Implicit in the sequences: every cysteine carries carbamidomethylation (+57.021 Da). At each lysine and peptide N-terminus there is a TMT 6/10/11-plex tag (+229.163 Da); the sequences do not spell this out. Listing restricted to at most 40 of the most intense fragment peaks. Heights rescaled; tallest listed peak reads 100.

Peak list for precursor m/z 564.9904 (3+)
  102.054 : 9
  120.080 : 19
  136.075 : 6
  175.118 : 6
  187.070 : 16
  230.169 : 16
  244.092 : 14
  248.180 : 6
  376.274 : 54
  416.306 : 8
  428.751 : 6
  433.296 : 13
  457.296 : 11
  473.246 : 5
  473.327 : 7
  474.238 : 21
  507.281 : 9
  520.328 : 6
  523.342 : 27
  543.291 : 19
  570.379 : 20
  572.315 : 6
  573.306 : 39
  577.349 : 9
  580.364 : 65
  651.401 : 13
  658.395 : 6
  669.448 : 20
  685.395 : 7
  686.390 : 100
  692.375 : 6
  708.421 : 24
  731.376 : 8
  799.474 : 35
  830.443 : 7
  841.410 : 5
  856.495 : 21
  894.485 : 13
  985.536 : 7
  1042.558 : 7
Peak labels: 376.274 = y1 +K, 523.342 = y2 +F, 580.364 = y3 +G, 651.401 = y4 +A, 708.421 = y5 +G, 894.485 = y7 +GE, 474.238 = b2 +EN(deam), 573.306 = b3 +V, 686.390 = b4 +L, 799.474 = b5 +I, 856.495 = b6 +G, 985.536 = b7 +E, 1042.558 = b8 +G, 658.395 = a4, 187.070 = int(GE), 244.092 = int(GEG), 102.054 = immonium E, 120.080 = immonium F, 230.169 = tag ion
Best match: EN(deam)VLIGEGAGFK
Match confidence: confident, 98%
Chemical formula: C71[13C]8H127N15[15N]2O23; Error: -0.4 ppm; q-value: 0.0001; From protein: Medium-chain specific acyl-CoA dehydrogenase, mitochondrial (ALDH1A3, A0ABI7Y1A1); Observed mass: 1691.949 Da; Stretches of unproven order: E1-N2

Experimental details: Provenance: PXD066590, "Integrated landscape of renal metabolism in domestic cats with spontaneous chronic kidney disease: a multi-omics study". Source organism: Felis catus. Sample details: material: kidney cortex. The proteins had been digested by trypsin. Instrument = Orbitrap Fusion Lumos.